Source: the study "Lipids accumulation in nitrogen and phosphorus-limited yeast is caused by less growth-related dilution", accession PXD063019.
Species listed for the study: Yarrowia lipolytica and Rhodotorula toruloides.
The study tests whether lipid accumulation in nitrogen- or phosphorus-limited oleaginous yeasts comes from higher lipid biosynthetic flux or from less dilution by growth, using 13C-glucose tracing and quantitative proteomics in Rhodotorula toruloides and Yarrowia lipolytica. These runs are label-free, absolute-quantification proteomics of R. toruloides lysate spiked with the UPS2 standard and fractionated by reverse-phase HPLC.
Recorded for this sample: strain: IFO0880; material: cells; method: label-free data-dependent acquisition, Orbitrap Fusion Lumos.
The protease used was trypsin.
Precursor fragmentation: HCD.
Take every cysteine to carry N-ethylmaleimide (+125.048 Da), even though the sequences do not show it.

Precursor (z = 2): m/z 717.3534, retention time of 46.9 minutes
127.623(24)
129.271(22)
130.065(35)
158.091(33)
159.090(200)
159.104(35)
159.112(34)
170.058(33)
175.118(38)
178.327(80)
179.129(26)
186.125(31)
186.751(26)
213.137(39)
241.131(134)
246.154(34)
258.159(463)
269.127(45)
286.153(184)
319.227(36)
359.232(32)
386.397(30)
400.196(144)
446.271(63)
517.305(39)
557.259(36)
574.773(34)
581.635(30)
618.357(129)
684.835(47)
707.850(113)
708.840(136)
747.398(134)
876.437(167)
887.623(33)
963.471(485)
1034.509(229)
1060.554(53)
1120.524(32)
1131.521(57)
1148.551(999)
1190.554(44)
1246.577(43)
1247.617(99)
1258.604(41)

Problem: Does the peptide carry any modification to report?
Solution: No modification to report.

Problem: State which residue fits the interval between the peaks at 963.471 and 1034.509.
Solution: Difference 71.038, in line with alanine (A) (residue mass 71.037).

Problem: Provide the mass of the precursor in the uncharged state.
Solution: 1432.692 Da, the result of (m/z minus 1.00728) times 2.

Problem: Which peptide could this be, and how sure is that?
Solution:
#1 WVNASEETASLAR	99%

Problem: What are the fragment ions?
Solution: 175.118 is y1; 246.154 is y2; 446.271 is y4; 517.305 is y5; 618.357 is y6; 747.398 is y7; 876.437 is y8; 963.471 is y9; 1034.509 is y10; 1148.551 is y11; 574.773 is y11++; 1247.617 is y12; 286.153 is b2; 400.196 is b3; 158.091 is y1-NH3; 1131.521 is y11-NH3; 258.159 is a2; 708.840 is p-NH3++; 159.090 is immonium W

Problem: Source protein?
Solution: ATP-dependent RNA helicase (RHTO0S_08e08152g, A0A061B281, Rhodotorula toruloides), residues 814 to 826; the same sequence is also encoded elsewhere (other genes: 2).

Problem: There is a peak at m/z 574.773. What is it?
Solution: The ion observed at m/z 574.773 is y11++. It represents the last 11 residues (NASEETASLAR), charge 2+.

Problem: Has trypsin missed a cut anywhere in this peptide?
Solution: None present.

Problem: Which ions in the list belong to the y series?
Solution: y1, y2, y4, y5, y6, y7, y8, y9, y10, y11 and y12.